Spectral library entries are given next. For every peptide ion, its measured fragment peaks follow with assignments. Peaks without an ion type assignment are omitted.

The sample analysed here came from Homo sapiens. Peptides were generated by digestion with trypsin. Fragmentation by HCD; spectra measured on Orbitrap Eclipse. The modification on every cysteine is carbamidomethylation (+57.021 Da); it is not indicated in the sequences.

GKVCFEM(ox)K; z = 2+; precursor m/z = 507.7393
120.081	4 [imm. F]
129.102	100 [y1-H2O]
130.086	11 [y1-NH3]
147.113	16 [y1]
169.097	8 [b2-NH3]
186.124	41 [b2]
230.151	8 [y2-CH4SO]
267.182	7 [b3-H2O]
285.192	13 [b3]
294.149	17 [y2]
405.183	3 [y3-H2O]
407.174	4 [int(VCF)]
423.187	5 [y3]
437.148	5 [int(CFE)]
475.741	19 [prec-CH4SO^2]
570.258	8 [y4]
666.287	27 [y5-CH4SO]
730.287	27 [y5]
765.356	35 [y6-CH4SO]
829.354	23 [y6]
Reliability: near certain, 99%